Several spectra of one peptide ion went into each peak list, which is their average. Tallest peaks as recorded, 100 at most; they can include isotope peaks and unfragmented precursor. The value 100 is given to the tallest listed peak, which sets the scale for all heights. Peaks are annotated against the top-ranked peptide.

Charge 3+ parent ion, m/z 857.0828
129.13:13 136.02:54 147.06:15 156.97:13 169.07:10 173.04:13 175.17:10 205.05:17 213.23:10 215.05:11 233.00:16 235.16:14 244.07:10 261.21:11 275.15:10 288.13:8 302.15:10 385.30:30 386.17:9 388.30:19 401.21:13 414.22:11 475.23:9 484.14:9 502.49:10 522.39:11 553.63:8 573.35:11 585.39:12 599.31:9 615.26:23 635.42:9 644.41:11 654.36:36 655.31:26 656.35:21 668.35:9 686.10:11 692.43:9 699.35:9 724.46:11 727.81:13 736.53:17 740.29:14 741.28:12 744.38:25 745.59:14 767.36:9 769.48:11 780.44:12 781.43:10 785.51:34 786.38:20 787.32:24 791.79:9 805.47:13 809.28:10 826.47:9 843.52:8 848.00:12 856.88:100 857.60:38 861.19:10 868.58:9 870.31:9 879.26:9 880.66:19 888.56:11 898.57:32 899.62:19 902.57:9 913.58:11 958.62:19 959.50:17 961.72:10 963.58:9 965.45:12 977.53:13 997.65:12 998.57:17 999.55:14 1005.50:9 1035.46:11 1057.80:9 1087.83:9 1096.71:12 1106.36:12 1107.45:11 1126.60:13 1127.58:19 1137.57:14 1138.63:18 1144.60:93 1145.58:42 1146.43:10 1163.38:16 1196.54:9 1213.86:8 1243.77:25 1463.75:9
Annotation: {"147.06": "y1 +K", "275.15": "y2 +Q", "388.30": "y3 +I", "615.26": "y5 +NI", "744.38": "y6 +E", "843.52": "y7 +V", "958.62": "y8 +D", "1144.60": "y10 +GE", "1243.77": "y11 +V", "1463.75": "y13 +GY", "233.00": "b2 +TM", "692.43": "b7", "805.47": "b8 +L", "1035.46": "b10 +TE", "913.58": "b18++", "826.47": "y7-NH3", "1126.60": "y10-H2O", "1127.58": "y10-NH3", "215.05": "b2-H2O", "401.21": "b4-H2O", "787.32": "b8-H2O", "205.05": "a2", "136.02": "immonium Y", "1145.58": "y10 13C"}
Best match: TMADATTLTEAGYVGEDVENIIQK, very high
Chemical formula: C109H177N27O42S
Calculated mass: 2568.2265 Da
Bonds covered: 14 of 23
From protein: ATP-dependent Clp protease ATP-binding subunit ClpX (clpX, P0A6H1)
Position in protein: 141-164
Stretches of unproven order: T1-M2, A3-T7, T9-E10, G12-Y13, G15-E16, N20-I21

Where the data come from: Species sampled: Escherichia coli. Fragmentation method: HCD. Fragment masses are of low resolution, good to about 0.5 m/z.